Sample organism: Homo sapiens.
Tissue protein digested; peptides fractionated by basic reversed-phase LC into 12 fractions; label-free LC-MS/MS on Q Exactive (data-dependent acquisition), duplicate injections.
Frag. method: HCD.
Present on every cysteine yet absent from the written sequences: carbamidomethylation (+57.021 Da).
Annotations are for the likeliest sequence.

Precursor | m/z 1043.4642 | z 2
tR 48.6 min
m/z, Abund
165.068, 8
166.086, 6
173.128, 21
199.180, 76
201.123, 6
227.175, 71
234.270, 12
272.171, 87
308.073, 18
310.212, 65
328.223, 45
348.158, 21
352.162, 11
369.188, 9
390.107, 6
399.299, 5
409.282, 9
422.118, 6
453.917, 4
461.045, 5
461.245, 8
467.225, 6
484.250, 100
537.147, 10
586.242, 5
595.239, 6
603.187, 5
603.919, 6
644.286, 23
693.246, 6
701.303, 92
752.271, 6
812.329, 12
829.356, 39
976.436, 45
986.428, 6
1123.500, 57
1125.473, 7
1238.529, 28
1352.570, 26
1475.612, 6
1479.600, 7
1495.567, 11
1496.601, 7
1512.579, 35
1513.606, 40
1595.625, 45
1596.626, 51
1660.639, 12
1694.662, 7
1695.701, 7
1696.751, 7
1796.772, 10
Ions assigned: 272.171 y2 +RP | 484.250 y4 +PD | 644.286 y5 +C | 701.303 y6 +G | 829.356 y7 +Q | 976.436 y8 +F | 1123.500 y9 +F | 1238.529 y10 +D | 1352.570 y11 +N | 1512.579 y12 +C | 227.175 b2 +LI | 328.223 b3 +T | 369.188 y3-H2O | 467.225 y4-NH3 | 812.329 y7-NH3 | 1495.567 y12-NH3 | 1595.625 y13-CH4SO | 310.212 b3-H2O | 409.282 b4-H2O | 199.180 a2 | 173.128 TV-CO internal | 201.123 TV internal | 308.073 M(ox)C internal | 348.158 TVM(ox) internal | 390.107 CND internal | 422.118 M(ox)CN internal | 461.245 ITVM(ox) internal | 537.147 M(ox)CND internal | 1596.626 y13-CH4SO 13C
Candidates:
* LITVM(ox)CNDFFQGCPDRP, probability 0.99
Mods: oxidation on M5
Mass error: +1.0 ppm
Matched intensity: 84%
Bonds covered: 12 of 16
From protein: Protein S100-A2 (S100A2, P29034)
Position in protein: 82-98
Observed mass: 2084.914 Da
Residues whose order the peaks leave open: V4-M5, P14-D15, R16-P17